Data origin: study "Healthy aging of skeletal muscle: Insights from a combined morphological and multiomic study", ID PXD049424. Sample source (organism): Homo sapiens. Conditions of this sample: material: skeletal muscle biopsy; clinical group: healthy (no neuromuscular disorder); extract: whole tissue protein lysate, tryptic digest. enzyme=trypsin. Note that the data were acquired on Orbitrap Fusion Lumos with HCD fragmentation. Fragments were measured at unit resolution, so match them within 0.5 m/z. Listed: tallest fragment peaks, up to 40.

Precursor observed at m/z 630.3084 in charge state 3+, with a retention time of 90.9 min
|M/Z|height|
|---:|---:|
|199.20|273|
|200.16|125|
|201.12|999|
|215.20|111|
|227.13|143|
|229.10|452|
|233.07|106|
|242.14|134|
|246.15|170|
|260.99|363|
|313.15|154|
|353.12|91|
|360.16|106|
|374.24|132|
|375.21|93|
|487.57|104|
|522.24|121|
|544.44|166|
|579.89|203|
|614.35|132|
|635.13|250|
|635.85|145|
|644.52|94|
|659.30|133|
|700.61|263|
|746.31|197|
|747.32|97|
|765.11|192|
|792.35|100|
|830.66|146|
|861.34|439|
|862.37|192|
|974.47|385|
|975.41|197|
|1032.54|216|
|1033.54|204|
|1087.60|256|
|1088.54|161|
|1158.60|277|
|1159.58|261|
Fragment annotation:
a2	201.12
b2	229.10
y2	246.15
b3	360.16
y3	375.21
y4	522.24
y9++	544.44
y10++	579.89
y11++	644.52
y5	659.30
y6	746.31
y6 isotope	747.32
y7	861.34
y7 isotope	862.37
y8	974.47
y8 isotope	975.41
y9	1087.60
y9 isotope	1088.54
y10	1158.60
Leading candidate: DLMELQ(deam)ALIDSHFEAR (0.90)
Modified residues: deamidation on Q6; Molecular formula: C82H129N21O28S; Theoretical neutral mass: 1887.9037 Da; Precursor mass error: -0.2 ppm; Protein: Troponin T, fast skeletal muscle (TNNT3, P45378); Species: Homo sapiens; Order taken from the database: D1-L2, E4-L5, A15-R16